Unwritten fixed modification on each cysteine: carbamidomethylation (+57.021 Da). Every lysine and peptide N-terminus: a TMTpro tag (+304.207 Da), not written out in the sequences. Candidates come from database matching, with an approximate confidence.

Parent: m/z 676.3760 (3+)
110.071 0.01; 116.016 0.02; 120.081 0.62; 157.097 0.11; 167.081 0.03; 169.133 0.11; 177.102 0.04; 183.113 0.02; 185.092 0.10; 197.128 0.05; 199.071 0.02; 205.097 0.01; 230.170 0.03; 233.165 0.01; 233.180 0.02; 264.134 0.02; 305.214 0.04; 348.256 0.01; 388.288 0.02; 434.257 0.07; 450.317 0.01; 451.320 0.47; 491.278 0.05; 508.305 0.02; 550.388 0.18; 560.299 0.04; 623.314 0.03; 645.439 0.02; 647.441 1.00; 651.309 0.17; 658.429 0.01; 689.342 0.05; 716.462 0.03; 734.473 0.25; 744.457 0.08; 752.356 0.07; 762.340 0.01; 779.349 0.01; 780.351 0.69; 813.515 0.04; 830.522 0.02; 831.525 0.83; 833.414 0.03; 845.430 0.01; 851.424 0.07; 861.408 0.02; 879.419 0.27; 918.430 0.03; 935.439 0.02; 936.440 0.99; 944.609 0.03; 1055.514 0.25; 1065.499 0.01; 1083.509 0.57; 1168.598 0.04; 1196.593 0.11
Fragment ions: 451.320 [y1 +K], 550.388 [y2 +V], 647.441 [y3 +P], 734.473 [y4 +S], 831.525 [y5 +P], 944.609 [y6 +I], 434.257 [b1 +E], 491.278 [b2 +G], 651.309 [b3 +C], 780.351 [b4 +E], 879.419 [b5 +V], 936.440 [b6 +G], 1083.509 [b7 +F], 1196.593 [b8 +I], 716.462 [y4-H2O], 813.515 [y5-H2O], 762.340 [b4-H2O], 861.408 [b5-H2O], 918.430 [b6-H2O], 1065.499 [b7-H2O], 623.314 [a3], 752.356 [a4], 851.424 [a5], 1055.514 [a7], 1168.598 [a8], 157.097 [int(VG)], 167.081 [int(PS-H2O)], 169.133 [int(PV-CO)], 177.102 [int(GF-CO)], 185.092 [int(PS)], 197.128 [int(PV)], 205.097 [int(GF)], 120.081 [immonium F], 305.214 [whole tag]
Top hit: EGCEVGFIPSPVK, probability 99%
Mods: only the fixed ones
Intensity explained: 94%
Bond coverage: 12 of 12
Protein match: Voltage-dependent L-type calcium channel subunit beta-1 (Cacnb1, P54283)
Protein positions: 152-164
Residues whose order the peaks leave open: none

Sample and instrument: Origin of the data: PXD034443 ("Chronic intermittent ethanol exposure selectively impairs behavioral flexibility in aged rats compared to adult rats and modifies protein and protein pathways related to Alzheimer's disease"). The sample is from Rattus norvegicus. Digested with trypsin. The experiment used Q Exactive HF as its mass spectrometer.